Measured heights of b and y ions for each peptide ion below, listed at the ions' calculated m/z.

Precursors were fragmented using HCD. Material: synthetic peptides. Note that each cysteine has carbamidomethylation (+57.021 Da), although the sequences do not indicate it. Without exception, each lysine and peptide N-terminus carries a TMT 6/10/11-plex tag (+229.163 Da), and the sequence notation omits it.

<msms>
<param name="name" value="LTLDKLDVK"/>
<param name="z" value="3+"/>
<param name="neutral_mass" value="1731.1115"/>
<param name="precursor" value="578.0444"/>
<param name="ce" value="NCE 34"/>
<mzs>343.254 376.276 444.302 475.344 515.339 530.860 557.386 571.881 588.374 590.371 629.395 644.916 672.413 678.929 695.440 703.455</mzs>
<intensities>20.00 11.00 7.00 56.01 12.00 100.00 5.00 13.00 10.00 11.00 89.01 8.00 36.01 7.00 31.01 5.00</intensities>
<assignment>"b1" "y1" "b2" "y2" "b5 2+" "y5 2+" "b3" "b6 2+" "y6 2+" "y3" "b7 2+" "y7 2+" "b4" "b8 2+" "y8 2+" "y4"</assignment>
</msms>

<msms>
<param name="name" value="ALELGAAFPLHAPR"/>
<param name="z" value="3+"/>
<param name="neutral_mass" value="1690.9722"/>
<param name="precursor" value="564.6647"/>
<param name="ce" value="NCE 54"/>
<mzs>175.119 240.638 272.172 301.207 343.209 414.291 419.240 480.268 543.334 593.352 656.418 690.405 713.440 784.477 837.473 855.514</mzs>
<intensities>21.00 14.00 22.00 54.98 18.99 42.99 5.00 17.00 100.00 7.00 26.00 12.00 58.98 12.00 1.00 3.00</intensities>
<assignment>"y1" "y4 2+" "y2" "b1" "y3" "b2" "y7 2+" "y4" "b3" "y5" "b4" "y6" "b5" "b6" "y7" "b7"</assignment>
</msms>

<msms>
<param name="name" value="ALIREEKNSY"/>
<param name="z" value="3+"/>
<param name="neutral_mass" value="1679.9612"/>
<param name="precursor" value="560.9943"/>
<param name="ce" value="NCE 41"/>
<mzs>182.081 269.113 301.207 342.242 383.156 406.763 414.291 471.285 527.375 577.804 634.346 690.888 740.414 869.457 941.562 998.499</mzs>
<intensities>14.00 10.00 41.99 12.00 1.00 4.00 100.00 14.00 41.99 4.00 4.00 11.00 20.00 10.00 12.00 13.00</intensities>
<assignment>"y1" "y2" "b1" "b4 2+" "y3" "b5 2+" "b2" "b6 2+" "b3" "y7 2+" "y8 2+" "y9 2+" "y4" "y5" "b6" "y6"</assignment>
</msms>

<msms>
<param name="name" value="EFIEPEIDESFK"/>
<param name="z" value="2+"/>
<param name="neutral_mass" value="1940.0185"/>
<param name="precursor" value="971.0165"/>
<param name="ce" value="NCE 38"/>
<mzs>359.213 376.276 506.281 523.344 597.316 610.376 619.365 739.419 748.408 845.461 854.446 967.530 974.503 1087.587 1096.572 1193.625 1202.614 1322.668 1331.657 1418.689 1435.752 1565.757 1582.820</mzs>
<intensities>87.99 46.00 100.00 23.00 2.00 32.01 60.01 38.99 81.01 3.00 16.00 12.00 13.00 4.00 4.00 50.98 10.00 11.00 3.00 2.00 5.00 1.00 4.00</intensities>
<assignment>"b1" "y1" "b2" "y2" "y8 2+" "y3" "b3" "y4" "b4" "b5" "y5" "y6" "b6" "b7" "y7" "y8" "b8" "y9" "b9" "b10" "y10" "b11" "y11"</assignment>
</msms>

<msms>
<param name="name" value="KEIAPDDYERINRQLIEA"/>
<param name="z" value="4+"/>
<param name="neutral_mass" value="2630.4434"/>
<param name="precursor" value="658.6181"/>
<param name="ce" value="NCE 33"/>
<mzs>358.739 415.281 450.800 556.839 614.353 702.883 760.406</mzs>
<intensities>33.33 16.66 16.66 66.65 100.00 83.35 33.33</intensities>
<assignment>"b2 2+" "b3 2+" "b4 2+" "b6 2+" "b7 2+" "y11 2+" "b9 2+"</assignment>
</msms>

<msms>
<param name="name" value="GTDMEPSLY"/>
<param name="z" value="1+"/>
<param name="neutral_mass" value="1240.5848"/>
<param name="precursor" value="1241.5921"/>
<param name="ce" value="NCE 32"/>
<mzs>287.192 295.165 388.239 479.250 503.266 634.307 763.349 860.402 947.434 1060.518</mzs>
<intensities>4.00 2.00 5.00 5.00 73.00 34.01 100.00 8.00 20.00 14.00</intensities>
<assignment>"b1" "y2" "b2" "y4" "b3" "b4" "b5" "b6" "b7" "b8"</assignment>
</msms>